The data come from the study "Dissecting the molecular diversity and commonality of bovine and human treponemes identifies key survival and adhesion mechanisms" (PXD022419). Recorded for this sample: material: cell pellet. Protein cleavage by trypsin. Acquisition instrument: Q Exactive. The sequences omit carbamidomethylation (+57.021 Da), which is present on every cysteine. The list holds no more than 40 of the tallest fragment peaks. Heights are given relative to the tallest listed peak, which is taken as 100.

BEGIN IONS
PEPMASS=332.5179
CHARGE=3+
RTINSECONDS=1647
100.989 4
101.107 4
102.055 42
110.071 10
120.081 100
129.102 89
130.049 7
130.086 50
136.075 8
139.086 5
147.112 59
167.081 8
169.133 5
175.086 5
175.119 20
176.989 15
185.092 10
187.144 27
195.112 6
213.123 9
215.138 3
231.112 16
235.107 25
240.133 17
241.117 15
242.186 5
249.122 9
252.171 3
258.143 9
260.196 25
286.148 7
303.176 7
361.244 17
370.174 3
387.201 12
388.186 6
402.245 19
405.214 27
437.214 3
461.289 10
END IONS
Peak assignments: 147.112 is y1 +K | 260.196 is y2 +L | 361.244 is y3 +T | 258.143 is b2 +KE | 405.214 is b3 +F | 129.102 is y1-18 | 130.086 is y1-17 | 242.186 is y2-18 | 240.133 is b2-18 | 241.117 is b2-17 | 387.201 is b3-18 | 388.186 is b3-17 | 101.107 is a1 | 187.144 is internal TL-28 | 215.138 is internal TL | 102.055 is imm(E) | 120.081 is imm(F)
Ranked matches: {"KEFETTLK": "99%"}
Modified residues: none
Backbone bonds with an ion: 5 of 7
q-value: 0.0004
Residues the ladder does not order: K1-E2, E4-T5